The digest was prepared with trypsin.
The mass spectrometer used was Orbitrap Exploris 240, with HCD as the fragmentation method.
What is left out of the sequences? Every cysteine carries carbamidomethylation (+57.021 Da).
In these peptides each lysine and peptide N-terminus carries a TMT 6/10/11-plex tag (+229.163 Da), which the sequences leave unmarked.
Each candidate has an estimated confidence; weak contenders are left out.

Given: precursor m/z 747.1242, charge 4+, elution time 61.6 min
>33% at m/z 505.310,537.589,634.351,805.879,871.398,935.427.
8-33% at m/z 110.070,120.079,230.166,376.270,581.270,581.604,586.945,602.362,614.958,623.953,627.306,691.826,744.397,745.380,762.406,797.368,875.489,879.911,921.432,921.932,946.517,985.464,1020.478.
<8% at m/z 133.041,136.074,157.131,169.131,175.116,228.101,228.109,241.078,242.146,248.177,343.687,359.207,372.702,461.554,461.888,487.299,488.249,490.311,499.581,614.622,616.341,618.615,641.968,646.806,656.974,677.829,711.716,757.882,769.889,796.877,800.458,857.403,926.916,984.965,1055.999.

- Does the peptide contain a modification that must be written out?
  The answer is no.

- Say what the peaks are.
  * 376.270 = y(1) +K
* 505.310 = y(2) +E
* 634.351 = y(3) +E
* 762.406 = y(4) +Q
* 875.489 = y(5) +L
* 946.517 = y(6) +A
* 359.207 = b(1) +E
* 488.249 = b(2) +E
* 627.306 = b(8)^2
* 691.826 = b(9)^2 +E
* 461.554 = b(9)^3
* 805.879 = b(11)^2 +LD
* 537.589 = b(11)^3
* 871.398 = b(12)^2 +M
* 581.270 = b(12)^3
* 935.427 = b(13)^2 +Q
* 623.953 = b(13)^3
* 984.965 = b(14)^2 +V
* 656.974 = b(14)^3
* 1020.478 = b(15)^2 +A
* 1055.999 = b(16)^2 +A
* 487.299 = y(2)-H2O
* 616.341 = y(3)-H2O
* 744.397 = y(4)-H2O
* 745.380 = y(4)-NH3
* 372.702 = y(4)-H2O^2
* 796.877 = b(11)-H2O^2
* 797.368 = b(11)-NH3^2
* 926.916 = b(13)-NH3^2
* 242.146 = int(LQ)
* 110.070 = imm(H)
* 133.041 = imm(C(cam))
* 230.166 = intact tag
* 461.888 = b(9)^3 iso1
* 581.604 = b(12)^3 iso1

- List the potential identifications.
  EEIAQRCHELDMQVAALQEEK [near certain]

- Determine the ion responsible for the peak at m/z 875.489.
  mz=875.489; ion=y(5); description=the last 5 residues (LQEEK), charge 1+

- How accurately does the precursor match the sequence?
  Calculated m/z 747.1348 implies an error of -14.2 ppm.

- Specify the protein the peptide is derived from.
  Protein Hook homolog 3 (Hook3, Q8BUK6), residues 193 to 213.